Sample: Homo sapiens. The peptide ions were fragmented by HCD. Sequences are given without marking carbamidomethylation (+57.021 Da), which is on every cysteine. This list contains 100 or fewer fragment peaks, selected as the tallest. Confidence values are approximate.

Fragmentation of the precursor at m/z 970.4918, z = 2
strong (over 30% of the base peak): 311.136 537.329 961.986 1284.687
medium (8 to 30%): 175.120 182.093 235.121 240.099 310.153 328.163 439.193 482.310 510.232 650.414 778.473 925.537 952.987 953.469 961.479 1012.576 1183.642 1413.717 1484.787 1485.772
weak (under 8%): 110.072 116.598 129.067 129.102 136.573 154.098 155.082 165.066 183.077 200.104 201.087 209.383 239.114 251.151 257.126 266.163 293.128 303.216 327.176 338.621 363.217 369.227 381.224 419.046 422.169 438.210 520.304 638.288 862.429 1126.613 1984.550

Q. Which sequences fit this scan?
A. QAQQAETGNSFQLPHKR, 0.99

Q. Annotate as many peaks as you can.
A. y4 at 537.329, b3-NH3 at 311.136, precursor-NH3²⁺ at 961.986, y11 at 1284.687, y10 at 1183.642, y5 at 650.414, y1 at 175.120, b5-NH3 at 510.232, b3 at 328.163, b4-NH3 at 439.193, b2-H2O at 182.093, y6 at 778.473, b3-H2O at 310.153, int PH at 235.121, y8 at 1012.576, y7 at 925.537, int QQ at 257.126, b2 at 200.104, b2-NH3 at 183.077, y2 at 303.216, b4-H2O at 438.210, y4-NH3 at 520.304, y15-NH3²⁺ at 862.429, b6-H2O at 638.288, y9 at 1126.613, immonium H at 110.072, int PHK at 363.217, int HK at 266.163, int AE at 201.087

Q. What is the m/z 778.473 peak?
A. The peak at m/z 778.473 comes from y6, that is, the last 6 residues (QLPHKR), charge 1+.

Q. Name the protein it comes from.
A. Insulin-like peptide INSL5 (INSL5, Q9Y5Q6), residues 55 to 71.